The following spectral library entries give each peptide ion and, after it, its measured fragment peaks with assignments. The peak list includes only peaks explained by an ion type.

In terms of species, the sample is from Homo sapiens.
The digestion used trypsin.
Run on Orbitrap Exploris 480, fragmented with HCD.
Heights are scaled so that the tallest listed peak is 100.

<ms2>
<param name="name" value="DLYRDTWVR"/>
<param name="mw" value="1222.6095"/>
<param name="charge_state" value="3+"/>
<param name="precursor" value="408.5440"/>
<peak_mz>676.340 561.317 554.797 546.290 498.255 489.751 489.252 460.265 435.200 416.725 274.187 229.118 222.125 201.123 175.119 159.092 158.092 136.076</peak_mz>
<y>11 8 4 8 100 7 6 9 5 10 16 6 4 83 36 13 7 43</y>
<annotation>"y5" "y4" "y8++" "y8-NH3++" "y7++" "y7-H2O++ 13C" "y7-H2O++" "y3" "int(YRD)" "y6++" "y2" "b2" "y3-NH3++" "a2" "y1" "Imm-W" "y1-NH3" "Imm-Y"</annotation>
</ms2>
Confidence: confident, 99%

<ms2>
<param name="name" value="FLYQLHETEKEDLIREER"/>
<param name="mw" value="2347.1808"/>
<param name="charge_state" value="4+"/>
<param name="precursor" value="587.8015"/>
<peak_mz>963.000 898.962 842.419 833.915 815.476 773.889 765.379 764.890 734.376 709.367 700.358 696.683 658.846 642.334 636.323 599.640 594.322 561.946 465.749 408.240 405.214 304.162 292.129 267.109 261.160 251.151 242.152 233.165 227.176 199.181 175.119 136.076 120.081</peak_mz>
<y>3 26 36 4 3 29 7 5 9 19 4 44 3 5 8 13 7 24 6 13 4 10 20 3 11 4 4 54 3 4 17 33 100</y>
<annotation>"y15++" "y14++" "y13++" "y13-NH3++" "y6" "y12++" "y12-NH3++" "y12-H2O++" "y17+++" "y11++" "y11-H2O++" "y16+++" "y10++" "y15+++" "b10-H2O++" "y14+++" "y9++" "y13+++" "y7++" "y6++" "int(LYQ)" "y2" "int(YQ)" "int(HE)" "b2" "int(LH)" "int(QL)" "a2" "int(LI)" "int(LI-CO)" "y1" "Imm-Y" "Imm-F"</annotation>
</ms2>
Confidence: confident, 99%

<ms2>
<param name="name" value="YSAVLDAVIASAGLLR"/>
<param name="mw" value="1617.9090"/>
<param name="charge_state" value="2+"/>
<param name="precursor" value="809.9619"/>
<peak_mz>1455.852 1368.817 1297.780 1198.714 1085.629 970.604 899.566 800.498 720.355 702.347 687.414 649.317 616.377 529.348 458.307 421.208 403.197 399.224 393.213 371.231 322.139 304.129 300.156 288.202 286.140 284.197 258.145 251.102 240.135 233.092 229.118 223.108 213.161 201.124 185.165 175.119 171.113 159.076 143.118 136.076</peak_mz>
<y>3 6 17 91 100 55 53 92 6 5 53 5 31 10 9 18 3 10 26 8 37 82 7 4 6 4 18 12 5 40 4 10 5 4 4 20 10 4 16 39</y>
<annotation>"y15" "y14" "y13" "y12" "y11" "y10" "y9" "y8" "b7" "b7-H2O" "y7" "b6" "y6" "y5" "y4" "b4" "b4-H2O" "int(AVLD)" "a4" "int(SAVL)" "b3" "b3-H2O" "int(LDA)" "y2" "int(DAV)" "int(AVL)" "int(SAV)" "b2" "int(SAV-H2O)" "b2-H2O" "int(LD)" "a2" "int(VL)" "int(LD-CO)" "int(VL-CO)" "y1" "int(AV)" "int(SA)" "int(AV-CO)" "Imm-Y"</annotation>
</ms2>
Confidence: confident, 99%

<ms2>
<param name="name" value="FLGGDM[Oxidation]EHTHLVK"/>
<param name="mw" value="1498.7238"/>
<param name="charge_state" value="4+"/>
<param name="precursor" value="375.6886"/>
<peak_mz>734.427 620.292 597.371 588.296 563.273 531.274 505.757 496.327 489.253 473.761 367.713 359.266 261.162 251.152 246.180 233.165 230.078 223.155 173.056 147.113 130.086 129.102 120.081</peak_mz>
<y>2 3 4 4 4 4 6 2 2 3 2 3 3 3 7 19 3 3 3 18 11 24 100</y>
<annotation>"y6" "y11++" "y5" "y11-CH4SO++" "y9++" "y9-CH4SO++" "y8++" "y4" "int(HTHL)" "y8-CH4SO++" "y6++" "y3" "b2" "int(HL)" "y2" "a2" "int(GGD)" "int(HL-CO)" "int(GD)" "y1" "y1-NH3" "y1-H2O" "Imm-F"</annotation>
</ms2>
Confidence: confident, 99%